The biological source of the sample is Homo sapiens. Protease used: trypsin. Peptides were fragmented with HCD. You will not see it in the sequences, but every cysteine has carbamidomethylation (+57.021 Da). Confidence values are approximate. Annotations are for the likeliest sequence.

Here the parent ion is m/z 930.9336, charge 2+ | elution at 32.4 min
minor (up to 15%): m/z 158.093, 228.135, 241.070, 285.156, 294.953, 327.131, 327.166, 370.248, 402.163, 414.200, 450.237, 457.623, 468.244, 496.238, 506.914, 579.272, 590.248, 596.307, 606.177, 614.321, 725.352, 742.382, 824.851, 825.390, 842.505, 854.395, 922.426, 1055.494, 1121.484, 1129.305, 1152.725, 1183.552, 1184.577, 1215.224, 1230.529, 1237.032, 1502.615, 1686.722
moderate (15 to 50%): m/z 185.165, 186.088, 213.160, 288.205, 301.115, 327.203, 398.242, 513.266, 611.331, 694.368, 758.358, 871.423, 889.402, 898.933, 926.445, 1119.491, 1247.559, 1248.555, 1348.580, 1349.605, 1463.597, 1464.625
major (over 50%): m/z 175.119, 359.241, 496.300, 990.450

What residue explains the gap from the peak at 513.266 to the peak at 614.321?
The spacing comes out at 101.055. That corresponds to threonine (T), residue mass 101.048.

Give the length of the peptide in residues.
16 residues in total.

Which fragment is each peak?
{"y1 +R": 175.119, "y2 +L": 288.205, "y3 +A": 359.241, "y4 +H": 496.300, "y5 +D": 611.331, "y6 +M(+15.99)": 758.358, "y7 +M": 889.402, "y8 +T": 990.450, "y9 +E": 1119.491, "y10 +Q": 1247.559, "y11 +T": 1348.580, "y12 +D": 1463.597, "y14++ +NA": 824.851, "b2 +VL": 213.160, "b3 +N": 327.203, "b4 +A": 398.242, "b5 +D": 513.266, "b6 +T": 614.321, "b7 +Q": 742.382, "b8 +E": 871.423, "b13": 1502.615, "b15 +AL": 1686.722, "y1-NH3": 158.093, "y6-CH4SO": 694.368, "y9-CH4SO": 1055.494, "y10-CH4SO": 1183.552, "y10-NH3": 1230.529, "b5-NH3": 496.238, "b6-H2O": 596.307, "b7-NH3": 725.352, "b8-NH3": 854.395, "a2": 185.165, "a4": 370.248, "p-CH4SO++": 898.933, "p-NH3++": 922.426, "int(NA)": 186.088, "int(LN)": 228.135, "int(NAD)": 301.115, "int(NADT)": 402.163, "int(LNAD)": 414.200, "y10 iso1": 1248.555}

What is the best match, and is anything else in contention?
{"VLNADTQETMM(+15.99)DHALR": "95%"}

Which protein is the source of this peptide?
Amyloid-beta A4 precursor protein-binding family A member 2 (APBA2, Q99767), residues 440 to 455.

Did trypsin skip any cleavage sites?
No, none.